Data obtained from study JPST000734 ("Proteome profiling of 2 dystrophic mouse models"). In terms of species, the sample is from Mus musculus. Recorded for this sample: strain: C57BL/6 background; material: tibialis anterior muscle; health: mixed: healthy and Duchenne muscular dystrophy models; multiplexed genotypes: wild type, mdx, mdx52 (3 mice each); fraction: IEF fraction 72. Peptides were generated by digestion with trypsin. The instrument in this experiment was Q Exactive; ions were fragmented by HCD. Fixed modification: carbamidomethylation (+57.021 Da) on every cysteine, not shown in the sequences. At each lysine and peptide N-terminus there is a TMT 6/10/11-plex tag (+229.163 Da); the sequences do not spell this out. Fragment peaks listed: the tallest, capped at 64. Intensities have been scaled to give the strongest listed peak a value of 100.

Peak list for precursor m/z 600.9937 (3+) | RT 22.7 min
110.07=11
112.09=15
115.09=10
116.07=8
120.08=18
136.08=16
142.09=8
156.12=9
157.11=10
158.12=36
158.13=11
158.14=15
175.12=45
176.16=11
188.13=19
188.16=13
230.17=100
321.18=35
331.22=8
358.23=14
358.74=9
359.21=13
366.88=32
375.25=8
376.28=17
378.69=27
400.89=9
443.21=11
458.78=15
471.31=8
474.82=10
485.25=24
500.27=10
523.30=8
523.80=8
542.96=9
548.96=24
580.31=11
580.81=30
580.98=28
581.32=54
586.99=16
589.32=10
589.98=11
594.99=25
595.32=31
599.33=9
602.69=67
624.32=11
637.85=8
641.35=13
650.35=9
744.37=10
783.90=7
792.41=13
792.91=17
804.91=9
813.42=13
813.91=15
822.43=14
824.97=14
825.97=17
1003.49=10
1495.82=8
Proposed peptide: EKAEEDRYFR
Assignment confidence: 99%
Theoretical neutral mass: 1799.9572 Da | Backbone bonds with an ion: 7 of 9 | Protein: ATPase inhibitor, mitochondrial (Atp5if1, O35143) | Precursor neutral mass: 1799.959 Da
What each peak is: 112.09: imm R-NH3, 120.08: imm F, 136.08: imm Y, 157.11: y1-H2O, 175.12: y1, 230.17: tag ion, 321.18: y4²⁺, 331.22: a1, 358.74: b2²⁺, 359.21: b1, 378.69: y5²⁺, 443.21: y6²⁺, 458.78: b4²⁺, 485.25: y3, 523.30: b5²⁺, 523.80: b5²⁺+i, 580.81: b6²⁺, 594.99: prec-H2O³⁺, 595.32: prec-NH3³⁺, 624.32: y4-NH3, 641.35: y4, 650.35: b7-NH3²⁺